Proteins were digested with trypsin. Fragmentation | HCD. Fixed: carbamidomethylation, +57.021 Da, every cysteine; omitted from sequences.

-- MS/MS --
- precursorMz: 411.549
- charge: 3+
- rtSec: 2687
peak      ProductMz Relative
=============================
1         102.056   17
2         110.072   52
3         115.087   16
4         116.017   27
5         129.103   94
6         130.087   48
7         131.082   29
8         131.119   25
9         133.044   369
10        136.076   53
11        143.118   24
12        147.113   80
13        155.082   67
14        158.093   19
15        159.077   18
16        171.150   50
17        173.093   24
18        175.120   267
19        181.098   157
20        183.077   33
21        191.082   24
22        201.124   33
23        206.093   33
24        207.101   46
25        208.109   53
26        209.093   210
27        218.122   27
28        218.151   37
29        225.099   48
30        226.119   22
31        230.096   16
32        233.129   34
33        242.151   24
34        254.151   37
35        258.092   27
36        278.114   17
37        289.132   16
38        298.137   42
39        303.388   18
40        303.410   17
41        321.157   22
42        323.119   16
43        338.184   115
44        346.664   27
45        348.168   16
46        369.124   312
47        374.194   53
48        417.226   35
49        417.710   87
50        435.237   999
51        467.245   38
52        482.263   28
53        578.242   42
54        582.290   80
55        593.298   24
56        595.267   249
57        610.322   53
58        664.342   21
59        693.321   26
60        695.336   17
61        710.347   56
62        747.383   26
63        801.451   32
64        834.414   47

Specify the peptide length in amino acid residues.
Residue count: 11.

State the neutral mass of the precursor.
1231.625 Da, i.e. (m/z − 1.00728) × 3.

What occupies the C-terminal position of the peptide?
K (lysine).

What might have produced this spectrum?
{"EAVVSHQTYAK": "99%"}

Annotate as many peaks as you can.
147.113 -> y1 +K; 218.151 -> y2 +A; 482.263 -> y4 +TY; 610.322 -> y5 +Q; 747.383 -> y6 +H; 374.194 -> y6^2+; 834.414 -> y7 +S; 417.710 -> y7^2+; 467.245 -> y8^2+ +V; 129.103 -> y1-18; 130.087 -> y1-17; 201.124 -> y2-17; 593.298 -> y5-17; 183.077 -> b2-18; 102.056 -> a1; 173.093 -> a2; 110.072 -> imm H; 136.076 -> imm Y

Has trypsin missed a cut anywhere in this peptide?
There are none.

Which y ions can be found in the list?
y1, y2, y4, y5, y6, y7 and y8.